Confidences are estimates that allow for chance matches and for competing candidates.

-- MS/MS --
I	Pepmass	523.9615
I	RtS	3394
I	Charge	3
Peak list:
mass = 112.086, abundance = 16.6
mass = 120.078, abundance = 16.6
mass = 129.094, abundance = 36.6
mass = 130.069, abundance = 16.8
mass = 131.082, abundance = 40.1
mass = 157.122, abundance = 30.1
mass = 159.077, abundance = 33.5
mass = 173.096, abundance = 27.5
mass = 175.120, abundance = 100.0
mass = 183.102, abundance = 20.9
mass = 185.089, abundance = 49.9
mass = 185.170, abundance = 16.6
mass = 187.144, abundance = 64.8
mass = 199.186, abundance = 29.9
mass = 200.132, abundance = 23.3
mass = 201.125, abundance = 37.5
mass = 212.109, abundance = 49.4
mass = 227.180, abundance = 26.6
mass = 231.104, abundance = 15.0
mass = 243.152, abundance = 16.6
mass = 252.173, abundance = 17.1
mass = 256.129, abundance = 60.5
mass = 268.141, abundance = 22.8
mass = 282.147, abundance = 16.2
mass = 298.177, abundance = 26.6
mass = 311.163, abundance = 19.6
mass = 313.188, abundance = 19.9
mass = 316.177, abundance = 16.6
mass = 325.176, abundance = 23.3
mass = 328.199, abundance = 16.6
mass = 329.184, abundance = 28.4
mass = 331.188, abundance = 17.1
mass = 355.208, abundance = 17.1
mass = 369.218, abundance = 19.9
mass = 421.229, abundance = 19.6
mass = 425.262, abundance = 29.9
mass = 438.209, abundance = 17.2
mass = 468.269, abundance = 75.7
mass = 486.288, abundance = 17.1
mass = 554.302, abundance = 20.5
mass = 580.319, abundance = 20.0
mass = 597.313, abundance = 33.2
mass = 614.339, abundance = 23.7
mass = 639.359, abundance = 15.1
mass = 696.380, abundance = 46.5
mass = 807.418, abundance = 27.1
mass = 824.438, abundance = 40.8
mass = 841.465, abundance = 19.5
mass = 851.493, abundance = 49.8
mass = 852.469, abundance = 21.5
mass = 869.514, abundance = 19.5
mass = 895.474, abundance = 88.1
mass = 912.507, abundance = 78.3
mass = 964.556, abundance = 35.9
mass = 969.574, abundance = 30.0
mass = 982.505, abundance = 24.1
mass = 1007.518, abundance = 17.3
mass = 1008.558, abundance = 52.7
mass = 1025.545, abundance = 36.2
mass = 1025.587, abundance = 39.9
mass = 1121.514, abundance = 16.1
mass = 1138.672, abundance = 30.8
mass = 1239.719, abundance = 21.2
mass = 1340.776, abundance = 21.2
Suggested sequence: ASATTLLAQVEGPRR
Chance of being right: 99%
Also possible: none
Elemental formula: C66H116N22O22; Error: -0.5 ppm; Matched intensity: 40%; Bond coverage: 10 of 14; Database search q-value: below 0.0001; Source protein: Xaa-Pro aminopeptidase (Cgl1620, Q8NQ32); Residues: 82-96; Measured neutral mass: 1568.863 Da
Marked peaks: imm. R-NH3 at 112.086, a2 at 131.082, b2 at 159.077, y1 at 175.120, y4^2+ at 243.152, internal LAQ at 313.188, y4-NH3 at 468.269, y5-NH3 at 597.313, y5 at 614.339, y6-NH3 at 696.380, y7-NH3 at 824.438, y7 at 841.465, y8-NH3 at 895.474, y8 at 912.507, y9-NH3 at 1008.558, y9 at 1025.587, y10 at 1138.672, y11 at 1239.719, y12 at 1340.776

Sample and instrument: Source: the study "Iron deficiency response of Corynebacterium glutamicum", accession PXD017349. The sample material stems from Corynebacterium glutamicum ATCC 13032. Experimental condition: strain: ATCC 13032; genotype: wild type; material: cells; medium: glucose minimal medium; time: late exponential phase; treatment: regular iron; dose: 36 µM iron. The sample was digested using trypsin. The experiment used TripleTOF 6600 as its mass spectrometer.